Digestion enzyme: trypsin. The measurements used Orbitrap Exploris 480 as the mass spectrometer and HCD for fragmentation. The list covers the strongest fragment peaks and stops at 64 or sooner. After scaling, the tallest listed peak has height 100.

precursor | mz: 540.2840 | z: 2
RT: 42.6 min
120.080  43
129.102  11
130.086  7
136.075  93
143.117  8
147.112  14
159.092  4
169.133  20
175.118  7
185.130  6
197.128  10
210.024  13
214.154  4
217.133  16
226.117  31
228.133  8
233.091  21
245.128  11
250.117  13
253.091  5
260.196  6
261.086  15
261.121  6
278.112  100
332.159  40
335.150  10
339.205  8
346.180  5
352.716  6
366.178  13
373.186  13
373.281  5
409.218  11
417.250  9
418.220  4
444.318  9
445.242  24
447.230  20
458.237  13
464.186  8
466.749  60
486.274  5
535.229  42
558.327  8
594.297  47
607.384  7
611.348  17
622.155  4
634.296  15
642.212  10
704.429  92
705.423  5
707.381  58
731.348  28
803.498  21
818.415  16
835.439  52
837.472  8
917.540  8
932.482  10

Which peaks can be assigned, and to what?
175.118 is y1 +R; 346.180 is y3 +GN; 447.230 is y4 +T; 594.297 is y5 +F; 707.381 is y6 +L; 835.439 is y7 +Q; 418.220 is y7(2+); 932.482 is y8 +P; 466.749 is y8(2+); 245.128 is b2 +FP; 373.186 is b3 +Q; 486.274 is b4 +L; 818.415 is y7-17; 409.218 is y7-18(2+); 458.237 is y8-17(2+); 217.133 is a2; 120.080 is imm. F

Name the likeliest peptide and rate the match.
FPQLFTGNR - high

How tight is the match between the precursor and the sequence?
The deviation from the calculated m/z of 540.2853 is -2.3 ppm.

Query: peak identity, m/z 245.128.
Ion b2 is the peak at m/z 245.128: the first 2 residues (FP), charge 1+.

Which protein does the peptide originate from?
vesicle-fusing ATPase (vps-4, Q9BL83), residues 140 to 148.